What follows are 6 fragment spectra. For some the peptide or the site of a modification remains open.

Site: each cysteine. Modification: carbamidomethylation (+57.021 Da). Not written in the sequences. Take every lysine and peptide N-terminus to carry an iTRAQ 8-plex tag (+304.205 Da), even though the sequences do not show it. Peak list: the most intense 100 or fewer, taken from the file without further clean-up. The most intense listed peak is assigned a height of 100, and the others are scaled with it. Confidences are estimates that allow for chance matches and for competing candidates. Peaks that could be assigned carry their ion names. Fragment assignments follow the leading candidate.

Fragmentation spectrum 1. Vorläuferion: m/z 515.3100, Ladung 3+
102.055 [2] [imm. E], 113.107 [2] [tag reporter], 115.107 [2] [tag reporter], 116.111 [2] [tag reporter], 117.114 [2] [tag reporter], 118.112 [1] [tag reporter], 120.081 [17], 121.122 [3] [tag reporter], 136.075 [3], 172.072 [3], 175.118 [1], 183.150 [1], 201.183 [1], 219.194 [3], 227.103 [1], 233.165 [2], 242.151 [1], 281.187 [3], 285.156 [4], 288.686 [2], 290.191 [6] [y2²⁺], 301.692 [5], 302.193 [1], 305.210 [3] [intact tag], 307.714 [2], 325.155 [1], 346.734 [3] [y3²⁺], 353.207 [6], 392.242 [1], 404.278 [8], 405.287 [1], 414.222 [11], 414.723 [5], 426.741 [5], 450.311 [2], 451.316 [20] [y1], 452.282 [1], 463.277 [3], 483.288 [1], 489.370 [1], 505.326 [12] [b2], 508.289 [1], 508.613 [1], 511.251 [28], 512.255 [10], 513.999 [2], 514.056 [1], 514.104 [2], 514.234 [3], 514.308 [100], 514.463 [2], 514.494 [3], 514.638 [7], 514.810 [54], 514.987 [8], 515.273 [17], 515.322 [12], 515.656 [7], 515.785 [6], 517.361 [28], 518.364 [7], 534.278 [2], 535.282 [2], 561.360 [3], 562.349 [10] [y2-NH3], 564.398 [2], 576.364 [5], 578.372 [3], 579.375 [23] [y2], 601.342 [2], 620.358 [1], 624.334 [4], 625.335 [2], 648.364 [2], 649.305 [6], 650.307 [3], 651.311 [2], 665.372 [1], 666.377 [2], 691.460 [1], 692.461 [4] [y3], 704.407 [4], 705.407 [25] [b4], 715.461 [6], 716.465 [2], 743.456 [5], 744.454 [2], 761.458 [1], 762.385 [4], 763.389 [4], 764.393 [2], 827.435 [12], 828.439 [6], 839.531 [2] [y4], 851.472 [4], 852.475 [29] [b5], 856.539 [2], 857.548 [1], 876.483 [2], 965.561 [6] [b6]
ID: LSEAFLQK, probability 65% / LSAEFLQK, probability 20%
Two adjacent residues could be the other way round.

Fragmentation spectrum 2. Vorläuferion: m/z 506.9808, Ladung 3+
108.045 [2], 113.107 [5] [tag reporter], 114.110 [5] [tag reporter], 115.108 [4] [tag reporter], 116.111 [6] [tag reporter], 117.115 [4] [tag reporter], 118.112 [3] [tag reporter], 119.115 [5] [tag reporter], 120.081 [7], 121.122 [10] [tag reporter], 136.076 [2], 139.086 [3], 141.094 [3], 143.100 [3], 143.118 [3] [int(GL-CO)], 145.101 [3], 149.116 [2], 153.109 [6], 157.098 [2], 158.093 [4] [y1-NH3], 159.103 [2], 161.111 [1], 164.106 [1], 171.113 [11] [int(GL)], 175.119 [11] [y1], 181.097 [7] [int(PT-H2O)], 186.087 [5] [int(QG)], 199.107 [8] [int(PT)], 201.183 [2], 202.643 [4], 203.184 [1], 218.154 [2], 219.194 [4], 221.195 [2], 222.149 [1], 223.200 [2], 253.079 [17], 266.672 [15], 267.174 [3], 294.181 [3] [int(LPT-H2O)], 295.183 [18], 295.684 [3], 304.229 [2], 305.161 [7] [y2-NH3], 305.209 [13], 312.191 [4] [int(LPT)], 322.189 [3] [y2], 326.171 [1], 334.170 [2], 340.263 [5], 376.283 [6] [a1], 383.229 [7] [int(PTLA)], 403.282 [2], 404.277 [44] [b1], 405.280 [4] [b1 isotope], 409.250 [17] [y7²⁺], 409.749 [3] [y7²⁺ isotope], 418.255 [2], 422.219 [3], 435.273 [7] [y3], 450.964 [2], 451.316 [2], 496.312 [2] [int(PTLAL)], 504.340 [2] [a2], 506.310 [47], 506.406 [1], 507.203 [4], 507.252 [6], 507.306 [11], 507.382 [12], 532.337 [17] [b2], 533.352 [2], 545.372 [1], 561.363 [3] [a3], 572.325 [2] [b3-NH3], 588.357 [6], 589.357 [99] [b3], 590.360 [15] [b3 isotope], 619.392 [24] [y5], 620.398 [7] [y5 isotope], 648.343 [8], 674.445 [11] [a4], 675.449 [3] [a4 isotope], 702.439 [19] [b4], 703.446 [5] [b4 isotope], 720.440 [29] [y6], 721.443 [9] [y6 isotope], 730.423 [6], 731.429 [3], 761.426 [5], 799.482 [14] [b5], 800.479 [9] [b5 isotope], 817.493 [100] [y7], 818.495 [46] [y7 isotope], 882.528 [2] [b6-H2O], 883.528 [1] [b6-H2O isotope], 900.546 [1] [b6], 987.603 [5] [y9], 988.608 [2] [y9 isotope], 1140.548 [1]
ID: VQGLPTLALFR, probability 99%
Calculated mass: 1517.9237 Da; Cleavages seen: 9 of 10; Source protein: Thioredoxin domain-containing protein (PTTT1_LOCUS46956, A0A8J9SHQ2); Residues: 81-91; Residues the ladder does not order: L7-A8

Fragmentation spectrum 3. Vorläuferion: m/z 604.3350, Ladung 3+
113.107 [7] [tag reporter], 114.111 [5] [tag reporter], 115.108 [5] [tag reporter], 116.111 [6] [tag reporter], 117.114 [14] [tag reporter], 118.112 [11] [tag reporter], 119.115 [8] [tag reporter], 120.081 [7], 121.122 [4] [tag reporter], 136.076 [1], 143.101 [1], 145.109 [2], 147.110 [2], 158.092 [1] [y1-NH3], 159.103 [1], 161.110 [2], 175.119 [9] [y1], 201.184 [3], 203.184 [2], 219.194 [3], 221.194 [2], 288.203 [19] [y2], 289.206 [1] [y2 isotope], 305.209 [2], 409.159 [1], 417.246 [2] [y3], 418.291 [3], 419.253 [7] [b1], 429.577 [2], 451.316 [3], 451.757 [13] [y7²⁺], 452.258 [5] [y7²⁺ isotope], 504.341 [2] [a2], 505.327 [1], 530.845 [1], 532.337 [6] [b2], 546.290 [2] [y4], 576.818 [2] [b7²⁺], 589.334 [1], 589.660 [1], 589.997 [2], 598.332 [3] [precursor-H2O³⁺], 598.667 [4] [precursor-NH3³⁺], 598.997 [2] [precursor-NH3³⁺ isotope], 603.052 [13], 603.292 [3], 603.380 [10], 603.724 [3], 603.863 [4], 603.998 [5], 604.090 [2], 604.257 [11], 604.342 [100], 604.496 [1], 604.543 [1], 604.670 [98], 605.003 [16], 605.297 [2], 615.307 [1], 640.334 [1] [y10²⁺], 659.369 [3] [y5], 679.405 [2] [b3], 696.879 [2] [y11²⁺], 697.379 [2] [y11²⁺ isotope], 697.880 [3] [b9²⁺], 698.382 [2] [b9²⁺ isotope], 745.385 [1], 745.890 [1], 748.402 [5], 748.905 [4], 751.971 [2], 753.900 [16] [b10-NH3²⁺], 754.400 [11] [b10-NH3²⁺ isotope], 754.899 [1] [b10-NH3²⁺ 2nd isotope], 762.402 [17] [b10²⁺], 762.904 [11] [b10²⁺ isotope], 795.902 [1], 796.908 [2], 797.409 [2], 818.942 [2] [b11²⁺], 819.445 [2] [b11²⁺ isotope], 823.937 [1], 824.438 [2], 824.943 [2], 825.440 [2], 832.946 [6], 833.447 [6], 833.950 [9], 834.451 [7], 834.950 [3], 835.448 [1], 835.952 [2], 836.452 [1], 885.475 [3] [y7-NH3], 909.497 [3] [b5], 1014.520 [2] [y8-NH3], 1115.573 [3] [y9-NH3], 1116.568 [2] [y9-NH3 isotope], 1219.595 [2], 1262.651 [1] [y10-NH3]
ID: NLFTESRLEEIR, probability 99%
Calculated mass: 1809.9892 Da; Cleavages seen: 9 of 11; Source protein: SSD domain-containing protein (PHATRDRAFT_45835, B7FYV4); Residues: 99-110; Residues the ladder does not order: T4-E5, S6-R7

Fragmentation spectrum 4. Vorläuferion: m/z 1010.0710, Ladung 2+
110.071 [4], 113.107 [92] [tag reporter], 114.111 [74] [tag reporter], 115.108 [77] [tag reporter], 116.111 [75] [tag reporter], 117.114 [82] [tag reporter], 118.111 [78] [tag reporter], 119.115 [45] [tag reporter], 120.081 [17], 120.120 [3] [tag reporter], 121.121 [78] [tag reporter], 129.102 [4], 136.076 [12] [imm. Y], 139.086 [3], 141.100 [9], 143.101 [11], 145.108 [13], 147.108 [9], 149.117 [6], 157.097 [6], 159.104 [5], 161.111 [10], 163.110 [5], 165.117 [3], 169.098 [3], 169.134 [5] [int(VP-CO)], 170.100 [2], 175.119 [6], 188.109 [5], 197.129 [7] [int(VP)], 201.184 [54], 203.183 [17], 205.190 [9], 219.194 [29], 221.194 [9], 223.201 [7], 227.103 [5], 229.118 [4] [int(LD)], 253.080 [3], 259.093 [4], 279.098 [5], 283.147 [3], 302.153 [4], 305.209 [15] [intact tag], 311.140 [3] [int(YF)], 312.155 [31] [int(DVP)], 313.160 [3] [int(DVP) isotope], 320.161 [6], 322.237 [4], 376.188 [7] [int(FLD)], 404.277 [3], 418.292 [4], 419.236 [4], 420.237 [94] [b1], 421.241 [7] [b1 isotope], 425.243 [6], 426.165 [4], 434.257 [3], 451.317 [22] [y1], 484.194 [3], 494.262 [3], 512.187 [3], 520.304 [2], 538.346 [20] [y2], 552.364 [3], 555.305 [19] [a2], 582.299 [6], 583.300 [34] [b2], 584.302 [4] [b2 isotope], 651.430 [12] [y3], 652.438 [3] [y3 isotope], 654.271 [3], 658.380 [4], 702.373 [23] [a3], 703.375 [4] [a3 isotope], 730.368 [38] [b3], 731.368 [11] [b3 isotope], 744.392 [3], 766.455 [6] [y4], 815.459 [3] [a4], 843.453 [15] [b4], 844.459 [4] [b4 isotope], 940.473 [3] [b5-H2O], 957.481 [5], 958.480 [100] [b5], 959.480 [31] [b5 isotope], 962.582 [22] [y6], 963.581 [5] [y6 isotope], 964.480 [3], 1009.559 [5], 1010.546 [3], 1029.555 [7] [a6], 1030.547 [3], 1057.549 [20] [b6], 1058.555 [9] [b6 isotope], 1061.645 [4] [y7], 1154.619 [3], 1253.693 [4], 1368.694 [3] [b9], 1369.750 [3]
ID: DYFLDVPVDISK, probability 99%
Calculated mass: 2018.1186 Da; Cleavages seen: 10 of 11; Source protein: Lon protease homolog, mitochondrial (PHATRDRAFT_18202, B7FSL4); Residues: 533-544; Residues the ladder does not order: P7-V8

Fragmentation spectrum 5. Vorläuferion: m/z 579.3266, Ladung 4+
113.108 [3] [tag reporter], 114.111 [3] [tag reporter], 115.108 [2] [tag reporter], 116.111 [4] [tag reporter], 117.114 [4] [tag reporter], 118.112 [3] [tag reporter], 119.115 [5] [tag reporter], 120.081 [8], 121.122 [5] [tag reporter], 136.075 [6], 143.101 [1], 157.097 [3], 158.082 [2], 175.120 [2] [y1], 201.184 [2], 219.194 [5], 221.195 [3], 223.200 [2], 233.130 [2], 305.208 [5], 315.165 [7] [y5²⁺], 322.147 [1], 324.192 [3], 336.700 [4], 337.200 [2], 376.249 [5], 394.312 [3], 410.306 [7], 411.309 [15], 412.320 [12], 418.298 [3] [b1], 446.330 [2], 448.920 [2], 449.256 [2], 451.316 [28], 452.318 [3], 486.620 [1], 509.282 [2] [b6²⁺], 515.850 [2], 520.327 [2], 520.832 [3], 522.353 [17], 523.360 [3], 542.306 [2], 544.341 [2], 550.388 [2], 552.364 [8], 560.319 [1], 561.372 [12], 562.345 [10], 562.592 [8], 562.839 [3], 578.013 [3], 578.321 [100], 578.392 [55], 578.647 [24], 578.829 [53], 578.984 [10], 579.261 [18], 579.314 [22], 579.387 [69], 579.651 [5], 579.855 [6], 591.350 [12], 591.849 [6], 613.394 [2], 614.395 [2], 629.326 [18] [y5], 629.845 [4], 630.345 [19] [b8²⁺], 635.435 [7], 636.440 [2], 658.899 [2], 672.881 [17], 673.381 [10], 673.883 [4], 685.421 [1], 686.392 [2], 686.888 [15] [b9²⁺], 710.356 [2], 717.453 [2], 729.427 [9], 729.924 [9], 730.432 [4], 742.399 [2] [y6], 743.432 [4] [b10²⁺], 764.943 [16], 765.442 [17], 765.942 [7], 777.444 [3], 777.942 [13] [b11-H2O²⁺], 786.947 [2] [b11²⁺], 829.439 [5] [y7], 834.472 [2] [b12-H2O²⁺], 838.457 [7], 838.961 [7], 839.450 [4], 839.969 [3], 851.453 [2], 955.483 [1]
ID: LAQREDLEIISIPDELR, probability 99%
Calculated mass: 2313.2847 Da; Cleavages seen: 8 of 16; Source protein: Uncharacterized protein (PTTT1_LOCUS6797, A0A8J9SZC6); Residues: 58-74; Residues the ladder does not order: A2-D6, L7-E8, P13-L16

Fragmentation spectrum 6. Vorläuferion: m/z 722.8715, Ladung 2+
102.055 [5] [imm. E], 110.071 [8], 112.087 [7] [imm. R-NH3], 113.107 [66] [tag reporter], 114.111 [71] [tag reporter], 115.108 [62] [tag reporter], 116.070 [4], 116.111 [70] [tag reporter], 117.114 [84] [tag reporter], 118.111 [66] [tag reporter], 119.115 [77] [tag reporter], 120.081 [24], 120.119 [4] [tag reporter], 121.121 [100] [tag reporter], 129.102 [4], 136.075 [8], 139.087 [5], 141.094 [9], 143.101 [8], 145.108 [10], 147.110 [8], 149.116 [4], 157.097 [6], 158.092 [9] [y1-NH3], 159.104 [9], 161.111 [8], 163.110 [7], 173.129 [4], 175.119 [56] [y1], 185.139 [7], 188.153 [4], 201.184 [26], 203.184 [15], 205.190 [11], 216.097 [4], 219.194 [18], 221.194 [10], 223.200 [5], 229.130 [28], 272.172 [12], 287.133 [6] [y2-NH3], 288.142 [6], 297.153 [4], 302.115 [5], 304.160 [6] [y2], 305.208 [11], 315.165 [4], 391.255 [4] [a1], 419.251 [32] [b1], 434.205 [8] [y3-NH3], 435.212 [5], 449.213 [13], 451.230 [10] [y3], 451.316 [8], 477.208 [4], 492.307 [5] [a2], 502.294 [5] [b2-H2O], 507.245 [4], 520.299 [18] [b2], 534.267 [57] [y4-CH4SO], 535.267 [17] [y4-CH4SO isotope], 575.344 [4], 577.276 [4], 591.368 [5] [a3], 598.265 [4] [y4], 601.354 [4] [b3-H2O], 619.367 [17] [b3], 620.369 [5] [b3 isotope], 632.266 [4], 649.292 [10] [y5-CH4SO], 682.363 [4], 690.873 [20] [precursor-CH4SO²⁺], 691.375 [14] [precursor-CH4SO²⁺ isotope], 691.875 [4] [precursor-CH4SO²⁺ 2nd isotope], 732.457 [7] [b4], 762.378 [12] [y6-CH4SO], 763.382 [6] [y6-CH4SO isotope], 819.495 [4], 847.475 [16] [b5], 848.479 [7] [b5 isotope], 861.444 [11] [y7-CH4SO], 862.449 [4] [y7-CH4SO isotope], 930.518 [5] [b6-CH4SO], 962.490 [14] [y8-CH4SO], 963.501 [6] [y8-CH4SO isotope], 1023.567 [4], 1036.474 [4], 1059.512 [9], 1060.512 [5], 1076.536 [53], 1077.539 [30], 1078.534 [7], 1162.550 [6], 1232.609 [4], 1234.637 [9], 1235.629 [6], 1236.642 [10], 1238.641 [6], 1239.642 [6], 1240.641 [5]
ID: NTVLDM(+15.99)FER, probability 99%
Calculated mass: 1443.7335 Da; Cleavages seen: 8 of 8; Source protein: Uncharacterized protein (PHATRDRAFT_21420, B7G2T3); Residues: 257-265; Residues the ladder does not order: none

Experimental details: The sample derives from Phaeodactylum tricornutum. The digesting enzyme was trypsin. Data were collected on LTQ Orbitrap Velos.